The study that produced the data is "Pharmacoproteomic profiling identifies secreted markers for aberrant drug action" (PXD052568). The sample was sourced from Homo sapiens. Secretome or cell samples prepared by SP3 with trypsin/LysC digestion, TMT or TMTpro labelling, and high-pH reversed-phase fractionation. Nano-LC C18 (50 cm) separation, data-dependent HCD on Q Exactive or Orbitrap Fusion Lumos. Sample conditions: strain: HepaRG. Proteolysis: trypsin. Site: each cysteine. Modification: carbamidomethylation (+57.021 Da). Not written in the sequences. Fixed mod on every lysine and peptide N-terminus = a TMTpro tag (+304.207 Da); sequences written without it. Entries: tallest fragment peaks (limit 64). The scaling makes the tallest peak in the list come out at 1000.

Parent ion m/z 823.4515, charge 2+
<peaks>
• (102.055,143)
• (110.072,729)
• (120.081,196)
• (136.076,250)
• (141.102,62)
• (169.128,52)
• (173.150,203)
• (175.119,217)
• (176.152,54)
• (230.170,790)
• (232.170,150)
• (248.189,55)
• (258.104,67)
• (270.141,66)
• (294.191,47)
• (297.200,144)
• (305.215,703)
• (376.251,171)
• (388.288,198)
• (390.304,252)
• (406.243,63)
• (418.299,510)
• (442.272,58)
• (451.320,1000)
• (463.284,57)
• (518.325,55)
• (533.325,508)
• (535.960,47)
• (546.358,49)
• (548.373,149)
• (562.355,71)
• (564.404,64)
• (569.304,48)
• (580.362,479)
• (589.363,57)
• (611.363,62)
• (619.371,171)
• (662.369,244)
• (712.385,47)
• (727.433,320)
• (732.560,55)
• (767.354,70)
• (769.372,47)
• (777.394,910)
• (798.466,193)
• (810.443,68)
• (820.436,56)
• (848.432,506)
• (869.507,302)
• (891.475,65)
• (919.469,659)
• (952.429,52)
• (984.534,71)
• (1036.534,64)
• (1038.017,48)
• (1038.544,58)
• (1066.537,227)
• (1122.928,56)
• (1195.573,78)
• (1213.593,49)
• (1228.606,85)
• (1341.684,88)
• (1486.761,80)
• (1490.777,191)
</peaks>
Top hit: LDEDAAFEK
Estimated probability: 0.99
Modifications: only the fixed ones
Chemical formula: C61[13C]14H118N12[15N]4O24
Calculated mass: 1644.8856 Da
Bonds covered: 8 of 8
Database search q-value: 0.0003
From protein: Ankyrin-2 (ANK2, Q01484)
Order taken from the database: none
Marked peaks:
m/z 102.055: immonium E
m/z 120.081: immonium F
m/z 305.215: tag ion
m/z 390.304: a1
m/z 418.299: b1
m/z 451.320: y1
m/z 533.325: b2
m/z 562.355: y2-H2O
m/z 580.362: y2
m/z 662.369: b3
m/z 727.433: y3
m/z 777.394: b4
m/z 798.466: y4
m/z 820.436: a5
m/z 848.432: b5
m/z 869.507: y5
m/z 891.475: a6
m/z 919.469: b6
m/z 984.534: y6
m/z 1038.544: a7
m/z 1066.537: b7
m/z 1195.573: b8
m/z 1228.606: y8